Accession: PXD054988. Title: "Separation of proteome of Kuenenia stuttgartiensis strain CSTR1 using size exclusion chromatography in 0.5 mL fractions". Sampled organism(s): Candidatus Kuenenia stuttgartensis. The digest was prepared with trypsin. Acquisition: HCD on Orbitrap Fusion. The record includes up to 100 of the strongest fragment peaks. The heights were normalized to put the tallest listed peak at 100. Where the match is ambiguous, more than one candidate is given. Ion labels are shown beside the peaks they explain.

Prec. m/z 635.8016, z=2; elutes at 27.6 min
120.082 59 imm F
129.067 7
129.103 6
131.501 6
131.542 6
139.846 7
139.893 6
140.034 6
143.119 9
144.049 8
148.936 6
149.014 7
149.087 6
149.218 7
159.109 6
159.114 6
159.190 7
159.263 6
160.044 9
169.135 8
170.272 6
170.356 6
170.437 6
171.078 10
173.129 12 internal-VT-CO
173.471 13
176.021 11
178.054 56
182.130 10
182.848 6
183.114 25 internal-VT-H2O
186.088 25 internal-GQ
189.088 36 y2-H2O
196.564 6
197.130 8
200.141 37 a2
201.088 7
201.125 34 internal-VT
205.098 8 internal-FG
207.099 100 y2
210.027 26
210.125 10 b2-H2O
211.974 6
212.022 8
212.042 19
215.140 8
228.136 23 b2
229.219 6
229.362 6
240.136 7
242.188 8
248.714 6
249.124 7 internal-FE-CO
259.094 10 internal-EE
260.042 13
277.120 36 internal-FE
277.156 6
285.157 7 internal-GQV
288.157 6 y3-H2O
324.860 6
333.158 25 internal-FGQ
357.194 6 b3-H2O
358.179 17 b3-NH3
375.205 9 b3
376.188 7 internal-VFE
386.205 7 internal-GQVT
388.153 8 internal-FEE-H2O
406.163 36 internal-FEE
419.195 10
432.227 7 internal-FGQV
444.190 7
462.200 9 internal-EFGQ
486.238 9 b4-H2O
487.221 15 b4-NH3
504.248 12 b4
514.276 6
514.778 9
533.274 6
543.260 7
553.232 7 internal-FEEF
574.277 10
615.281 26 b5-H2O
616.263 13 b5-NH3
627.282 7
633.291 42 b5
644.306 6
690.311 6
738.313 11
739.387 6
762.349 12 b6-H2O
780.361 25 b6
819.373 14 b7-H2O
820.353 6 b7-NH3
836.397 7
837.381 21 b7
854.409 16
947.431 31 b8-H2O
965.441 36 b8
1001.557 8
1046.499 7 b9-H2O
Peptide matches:
1. QVFEEFGQVTS 99%
Elemental formula: C57H83N13O20 | Cleavages seen: 8 of 10 | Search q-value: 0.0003 | Source protein: RNA binding protein (rdb1, Q1PYP7) | Organism: Kuenenia stuttgartiensis | Measured neutral mass: 1269.589 Da | Peptide ends: one end was not made by the enzyme